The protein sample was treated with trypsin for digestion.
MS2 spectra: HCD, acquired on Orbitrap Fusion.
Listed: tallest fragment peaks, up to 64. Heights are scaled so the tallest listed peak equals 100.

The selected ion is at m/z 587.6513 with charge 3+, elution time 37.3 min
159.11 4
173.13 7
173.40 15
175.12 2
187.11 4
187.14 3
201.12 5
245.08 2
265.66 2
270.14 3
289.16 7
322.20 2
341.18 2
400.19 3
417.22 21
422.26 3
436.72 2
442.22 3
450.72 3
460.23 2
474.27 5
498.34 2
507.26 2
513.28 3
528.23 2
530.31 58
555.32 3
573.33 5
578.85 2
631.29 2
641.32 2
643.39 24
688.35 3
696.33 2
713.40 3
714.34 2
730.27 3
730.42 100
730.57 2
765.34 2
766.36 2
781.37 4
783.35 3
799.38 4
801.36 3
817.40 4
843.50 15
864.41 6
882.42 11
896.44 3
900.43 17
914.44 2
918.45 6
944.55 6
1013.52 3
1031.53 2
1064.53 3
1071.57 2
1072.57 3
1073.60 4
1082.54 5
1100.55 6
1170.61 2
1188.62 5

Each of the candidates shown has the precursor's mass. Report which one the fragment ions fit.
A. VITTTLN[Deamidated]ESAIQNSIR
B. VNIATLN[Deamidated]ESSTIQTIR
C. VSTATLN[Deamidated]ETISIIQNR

C

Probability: 99%
Peak identities:
y(6) 730.42
y(4) 530.31
y(5) 643.39
y(3) 417.22
b(9)-H2O 900.43
y(7) 843.50
int IS-CO 173.13
y(2) 289.16
b(9) 918.45
b(11)-H2O 1100.55
y(8) 944.55
b(6) 573.33
int IS 201.12
y(10) 1188.62
b(2) 187.11
b(8) 817.40
a(2) 159.11
y(9) 1073.60
b(8)-H2O 799.38
b(6)-H2O 555.32
b(3)-H2O 270.14
y(6)-NH3 713.40
y(3)-NH3 400.19
b(5)-H2O 442.22
y(4)-NH3 513.28
b(7) 688.35
b(10)-H2O 1013.52
y(7)^2 422.26
y(4)^2 265.66
y(1) 175.12
b(5) 460.23
int N[Deamidated]E 245.08
b(4)-H2O 341.18
y(5)^2 322.20
y(10)-H2O 1170.61
b(10) 1031.53